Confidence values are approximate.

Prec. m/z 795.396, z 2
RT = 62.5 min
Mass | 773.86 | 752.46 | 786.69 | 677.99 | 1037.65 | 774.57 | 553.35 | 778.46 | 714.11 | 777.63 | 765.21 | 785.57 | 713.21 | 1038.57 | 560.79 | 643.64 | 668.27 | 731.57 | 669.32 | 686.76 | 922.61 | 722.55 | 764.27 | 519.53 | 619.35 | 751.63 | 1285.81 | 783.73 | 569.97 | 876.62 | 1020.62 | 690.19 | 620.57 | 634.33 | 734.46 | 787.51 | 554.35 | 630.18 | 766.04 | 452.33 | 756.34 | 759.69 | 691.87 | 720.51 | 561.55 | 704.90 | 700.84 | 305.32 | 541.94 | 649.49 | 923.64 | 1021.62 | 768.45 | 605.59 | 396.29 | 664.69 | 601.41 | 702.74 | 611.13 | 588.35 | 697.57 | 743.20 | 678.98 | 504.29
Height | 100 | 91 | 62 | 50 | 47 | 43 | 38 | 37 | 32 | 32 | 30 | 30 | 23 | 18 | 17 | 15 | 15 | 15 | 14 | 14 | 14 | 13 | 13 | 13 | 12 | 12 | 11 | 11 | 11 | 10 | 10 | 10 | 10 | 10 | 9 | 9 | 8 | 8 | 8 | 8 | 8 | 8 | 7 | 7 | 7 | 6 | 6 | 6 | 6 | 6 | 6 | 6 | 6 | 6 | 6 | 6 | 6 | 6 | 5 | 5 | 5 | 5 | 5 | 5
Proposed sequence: (carb)-GIRC(cam)ALAHDTFSAK, 0.50
Precursor neutral mass: 1588.777 Da
Peak assignments: 786.69 parent-H2O²⁺ | 1037.65 b9 | 553.35 y5 | 785.57 b7 | 1038.57 b9 isotope | 643.64 b11²⁺ | 668.27 y6 | 922.61 b8 | 722.55 b13²⁺ | 519.53 b9²⁺ | 1285.81 b11 | 569.97 b10²⁺ | 876.62 y8 | 1020.62 b9-NH3 | 554.35 y5 isotope | 452.33 y4 | 305.32 y3 | 923.64 b8 isotope | 1021.62 b9-NH3 isotope | 768.45 b7-NH3 | 601.41 b5 | 611.13 y11²⁺ | 697.57 b6-NH3

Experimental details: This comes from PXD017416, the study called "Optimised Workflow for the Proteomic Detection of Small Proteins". Origin (species): Bacillus subtilis subsp. subtilis str. 168. Conditions of this sample: strain: 168 trp+; material: cells; extract: Lys-C digest; method: LTQ Orbitrap Elite, CID. Which fragmentation method? CID. Expect fragment mass errors of up to 0.5 m/z.